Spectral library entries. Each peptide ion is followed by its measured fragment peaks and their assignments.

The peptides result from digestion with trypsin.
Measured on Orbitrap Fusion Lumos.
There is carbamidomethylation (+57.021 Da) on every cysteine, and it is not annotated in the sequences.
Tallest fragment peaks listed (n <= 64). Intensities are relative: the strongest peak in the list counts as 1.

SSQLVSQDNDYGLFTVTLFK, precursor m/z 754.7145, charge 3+
peak(159.091, 0.12)
peak(169.133, 0.07)
peak(173.128, 0.09) internal-TV-CO
peak(175.119, 0.19)
peak(183.112, 0.08) internal-TV-H2O
peak(187.144, 0.13) internal-TL-CO
peak(197.129, 0.09) internal-TL-H2O
peak(201.123, 0.18) internal-TV
peak(215.139, 0.15) internal-TL
peak(216.098, 0.21) internal-SQ
peak(221.128, 0.10) internal-FT-CO
peak(226.117, 0.08)
peak(228.135, 0.11)
peak(233.166, 0.08) internal-LF-CO
peak(242.151, 0.09) internal-QL
peak(244.091, 0.08) internal-QD
peak(249.124, 0.10) internal-FT
peak(259.147, 0.07)
peak(261.158, 0.09) internal-LF
peak(276.171, 0.08) y2-H2O+
peak(284.161, 0.13)
peak(285.120, 0.18) b3-H2O+
peak(287.135, 0.08)
peak(294.181, 0.42) y2+
peak(296.198, 0.12)
peak(303.130, 0.41) b3+
peak(331.124, 0.11) internal-SQD
peak(344.194, 0.08)
peak(345.104, 0.12) internal-DND
peak(388.217, 0.11) a4+
peak(401.224, 0.09)
peak(407.268, 0.11) y3+
peak(416.214, 0.56) b4+
peak(419.232, 0.07)
peak(428.142, 0.08)
peak(431.229, 0.16)
peak(470.267, 0.07)
peak(487.294, 0.07)
peak(508.312, 0.54) y4+
peak(515.278, 0.24) b5+
peak(529.287, 0.09)
peak(532.311, 0.07)
peak(543.171, 0.12)
peak(560.194, 0.27)
peak(562.314, 0.09)
peak(607.381, 0.17) y5+
peak(659.356, 0.07)
peak(680.339, 0.10)
peak(690.427, 0.08) y6-H2O+
peak(702.422, 0.09)
peak(708.426, 0.71) y6+
peak(711.339, 0.09)
peak(723.371, 0.08)
peak(789.348, 0.07)
peak(855.495, 1.00) y7+
peak(935.447, 0.09)
peak(964.447, 0.10)
peak(966.440, 0.15)
peak(968.574, 0.13) y8+
peak(1025.589, 0.66) y9+
peak(1053.481, 0.30)
peak(1150.533, 0.11)
peak(1188.650, 0.18) y10+
peak(1189.694, 0.13)
ID confidence: 0.99

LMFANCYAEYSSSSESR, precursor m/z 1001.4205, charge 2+
peak(169.134, 0.25)
peak(175.119, 0.10) y1+
peak(183.113, 0.03)
peak(191.118, 0.04) internal-FA-CO
peak(217.137, 0.37) a2+
peak(219.113, 0.07) internal-FA
peak(245.132, 0.40) b2+
peak(251.121, 0.05) internal-MF-CO
peak(262.151, 0.26) y2+
peak(275.082, 0.10) internal-NC
peak(279.116, 0.05) internal-MF
peak(284.161, 0.03)
peak(296.108, 0.05) internal-CY-CO
peak(297.127, 0.04)
peak(315.172, 0.03)
peak(324.102, 0.03) internal-CY
peak(333.156, 0.07) internal-FAN
peak(346.118, 0.06) internal-ANC
peak(364.152, 0.04) internal-YAE
peak(392.201, 0.10) b3+
peak(395.139, 0.05) internal-CYA
peak(421.117, 0.03)
peak(438.146, 0.05) internal-NCY
peak(478.227, 0.06) y4+
peak(484.257, 0.03)
peak(492.156, 0.04)
peak(493.186, 0.03) internal-FANC
peak(509.183, 0.04) internal-ANCY
peak(520.215, 0.04)
peak(524.180, 0.03) internal-CYAE
peak(532.257, 0.03)
peak(560.257, 0.04) b5-NH3+
peak(565.257, 0.08) y5+
peak(577.278, 0.04) b5+
peak(629.276, 0.05)
peak(652.292, 0.21) y6+
peak(693.351, 0.04)
peak(722.295, 0.03) y7-NH3+
peak(739.323, 0.46) y7+
peak(867.349, 0.03)
peak(884.382, 0.05) y8-H2O+
peak(885.372, 0.04)
peak(902.386, 0.76) y8+
peak(1013.420, 0.11) y9-H2O+
peak(1031.429, 0.60) y9+
peak(1084.453, 0.12) y10-H2O+
peak(1102.467, 1.00) y10+
peak(1112.452, 0.03)
peak(1247.525, 0.10) y11-H2O+
peak(1265.532, 0.87) y11+
peak(1407.539, 0.08) y12-H2O+
peak(1409.508, 0.03)
peak(1425.555, 0.30) y12+
peak(1521.591, 0.04) y13-H2O+
peak(1522.579, 0.10) y13-NH3+
peak(1539.601, 0.60) y13+
peak(1592.627, 0.03) y14-H2O+
peak(1594.630, 0.03) b14-NH3+
peak(1610.644, 0.43) y14+
peak(1622.621, 0.03)
peak(1740.684, 0.03) b15+
peak(1741.725, 0.04)
peak(1757.706, 0.09) y15+
peak(1759.702, 0.03)
ID confidence: 0.99